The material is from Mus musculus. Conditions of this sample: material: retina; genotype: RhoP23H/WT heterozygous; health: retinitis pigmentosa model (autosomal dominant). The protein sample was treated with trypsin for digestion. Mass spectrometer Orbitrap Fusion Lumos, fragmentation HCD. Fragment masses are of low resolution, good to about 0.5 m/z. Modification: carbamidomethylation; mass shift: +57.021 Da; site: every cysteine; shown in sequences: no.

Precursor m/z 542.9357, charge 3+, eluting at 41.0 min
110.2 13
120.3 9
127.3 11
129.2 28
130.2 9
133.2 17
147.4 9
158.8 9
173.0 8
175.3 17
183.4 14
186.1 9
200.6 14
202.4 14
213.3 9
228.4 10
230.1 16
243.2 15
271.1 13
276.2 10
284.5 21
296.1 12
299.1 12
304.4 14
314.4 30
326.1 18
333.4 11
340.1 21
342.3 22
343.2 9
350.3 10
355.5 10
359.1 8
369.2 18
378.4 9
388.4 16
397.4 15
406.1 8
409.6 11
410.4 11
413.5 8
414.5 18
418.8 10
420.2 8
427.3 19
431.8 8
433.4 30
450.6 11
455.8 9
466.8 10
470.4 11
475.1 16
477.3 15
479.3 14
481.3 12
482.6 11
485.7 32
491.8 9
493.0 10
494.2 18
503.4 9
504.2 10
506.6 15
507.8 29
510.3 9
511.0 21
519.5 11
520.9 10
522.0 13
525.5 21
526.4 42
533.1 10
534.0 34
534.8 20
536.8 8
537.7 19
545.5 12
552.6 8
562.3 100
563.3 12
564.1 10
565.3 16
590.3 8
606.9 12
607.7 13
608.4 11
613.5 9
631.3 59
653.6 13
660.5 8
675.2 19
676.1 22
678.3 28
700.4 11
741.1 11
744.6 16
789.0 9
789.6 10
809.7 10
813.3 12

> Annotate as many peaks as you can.
* 433.4 = y3 +EER
* 562.3 = y4 +E
* 675.2 = y5 +I
* 511.0 = y8++ +ACN
* 350.3 = b3 +IVH
* 494.2 = b5 +SG
* 678.3 = b7 +LA
* 110.2 = imm(H)
* 563.3 = y4 iso1

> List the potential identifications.
* IVHSGLACNIEEER (99%)

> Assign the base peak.
It is y4 at m/z 562.3: the last 4 residues (EEER), charge 1+.